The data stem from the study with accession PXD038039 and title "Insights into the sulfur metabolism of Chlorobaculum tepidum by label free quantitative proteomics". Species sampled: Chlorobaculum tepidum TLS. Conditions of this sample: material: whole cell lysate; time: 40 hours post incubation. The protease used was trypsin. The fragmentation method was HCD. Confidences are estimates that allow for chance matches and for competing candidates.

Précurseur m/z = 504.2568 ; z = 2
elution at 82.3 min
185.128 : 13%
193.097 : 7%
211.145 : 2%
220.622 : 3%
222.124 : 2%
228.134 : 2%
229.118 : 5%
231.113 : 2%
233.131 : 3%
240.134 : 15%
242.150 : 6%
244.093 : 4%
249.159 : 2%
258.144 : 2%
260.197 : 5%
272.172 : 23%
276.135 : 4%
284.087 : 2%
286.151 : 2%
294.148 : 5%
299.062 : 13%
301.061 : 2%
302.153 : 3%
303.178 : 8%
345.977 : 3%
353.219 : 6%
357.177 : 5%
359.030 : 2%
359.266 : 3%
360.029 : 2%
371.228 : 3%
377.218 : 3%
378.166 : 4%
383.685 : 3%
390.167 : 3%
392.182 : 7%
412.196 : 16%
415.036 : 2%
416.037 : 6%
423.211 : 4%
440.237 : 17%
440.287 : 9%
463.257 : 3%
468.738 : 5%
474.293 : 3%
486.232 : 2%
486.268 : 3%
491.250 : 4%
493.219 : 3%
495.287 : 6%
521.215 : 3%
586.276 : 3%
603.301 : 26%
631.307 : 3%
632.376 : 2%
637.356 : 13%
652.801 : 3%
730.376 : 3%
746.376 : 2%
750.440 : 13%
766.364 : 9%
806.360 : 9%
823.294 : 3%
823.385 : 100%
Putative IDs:
  AIGYYHQR - 0.99
Formula: C46H66N14O12 | Monoisotopic mass: 1006.4985 Da | Precursor mass error: +0.6 ppm | Share of listed intensity explained: 50% | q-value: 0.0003 | Protein: CRISPR-associated protein, CT1133 family (CT1133, Q8KDC1) | Protein positions: 577-584 | Protein's organism: Chlorobaculum tepidum | Precursor neutral mass: 1006.499 Da
Fragment assignments:
185.128 : 13% b2
193.097 : 7% none
211.145 : 2% none
220.622 : 3% none
222.124 : 2% none
228.134 : 2% none
229.118 : 5% none
231.113 : 2% none
233.131 : 3% none
240.134 : 15% none
242.150 : 6% b3
244.093 : 4% none
249.159 : 2% none
258.144 : 2% none
260.197 : 5% none
272.172 : 23% none
276.135 : 4% none
284.087 : 2% none
286.151 : 2% y2-NH3
294.148 : 5% none
299.062 : 13% none
301.061 : 2% none
302.153 : 3% y4++
303.178 : 8% y2
345.977 : 3% none
353.219 : 6% none
357.177 : 5% none
359.030 : 2% none
359.266 : 3% none
360.029 : 2% none
371.228 : 3% none
377.218 : 3% none
378.166 : 4% none
383.685 : 3% y5++
390.167 : 3% none
392.182 : 7% none
412.196 : 16% y6++
415.036 : 2% none
416.037 : 6% none
423.211 : 4% y3-NH3
440.237 : 17% y3
440.287 : 9% none
463.257 : 3% none
468.738 : 5% y7++
474.293 : 3% none
486.232 : 2% none
486.268 : 3% none
491.250 : 4% none
493.219 : 3% none
495.287 : 6% none
521.215 : 3% internal-GYYH
586.276 : 3% y4-NH3
603.301 : 26% y4
631.307 : 3% none
632.376 : 2% none
637.356 : 13% none
652.801 : 3% none
730.376 : 3% none
746.376 : 2% none
750.440 : 13% none
766.364 : 9% y5
806.360 : 9% y6-NH3
823.294 : 3% none
823.385 : 100% y6